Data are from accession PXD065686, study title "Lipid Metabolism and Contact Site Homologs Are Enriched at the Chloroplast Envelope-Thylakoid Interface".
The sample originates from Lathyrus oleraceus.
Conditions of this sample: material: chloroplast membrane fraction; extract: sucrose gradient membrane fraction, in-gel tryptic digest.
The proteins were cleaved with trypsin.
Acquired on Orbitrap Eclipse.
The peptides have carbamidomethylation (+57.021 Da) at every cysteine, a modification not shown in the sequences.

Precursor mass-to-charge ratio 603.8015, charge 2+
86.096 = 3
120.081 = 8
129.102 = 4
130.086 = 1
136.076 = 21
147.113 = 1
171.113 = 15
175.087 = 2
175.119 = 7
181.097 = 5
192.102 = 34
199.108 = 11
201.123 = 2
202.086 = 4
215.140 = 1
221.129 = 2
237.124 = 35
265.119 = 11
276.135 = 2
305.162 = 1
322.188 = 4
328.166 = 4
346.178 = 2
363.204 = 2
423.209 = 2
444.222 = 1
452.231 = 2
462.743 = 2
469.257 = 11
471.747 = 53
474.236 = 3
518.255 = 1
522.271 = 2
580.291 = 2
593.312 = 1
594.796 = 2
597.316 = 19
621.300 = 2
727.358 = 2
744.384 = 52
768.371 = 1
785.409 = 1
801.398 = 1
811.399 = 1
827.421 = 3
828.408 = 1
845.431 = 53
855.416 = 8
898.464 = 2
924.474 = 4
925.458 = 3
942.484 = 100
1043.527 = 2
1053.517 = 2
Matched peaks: 120.081 = F immonium, 136.076 = Y immonium, 171.113 = TP-CO internal, 175.119 = y1, 181.097 = TP-H2O internal, 199.108 = TP internal, 237.124 = a2, 265.119 = b2, 276.135 = FQ internal, 305.162 = y2-NH3, 322.188 = y2, 328.166 = PTF-H2O internal, 346.178 = PTF internal, 452.231 = y3-NH3, 462.743 = y7-H2O^2, 469.257 = y3, 471.747 = y7^2, 474.236 = PTFQ internal, 522.271 = y8^2, 580.291 = y4-NH3, 594.796 = prec-H2O^2, 597.316 = y4, 621.300 = PTFQF internal, 727.358 = y5-NH3, 744.384 = y5, 768.371 = PTFQFF internal, 827.421 = y6-H2O, 828.408 = y6-NH3, 845.431 = y6, 924.474 = y7-H2O, 925.458 = y7-NH3, 942.484 = y7, 1043.527 = y8
Putative peptide: YTPTFQFFR [secure, 99%]
Modifications: none | Elemental formula: C60H79N13O14 | Precursor mass error: +1.2 ppm | Share of listed intensity explained: 86% | Backbone bonds with an ion: 8 of 8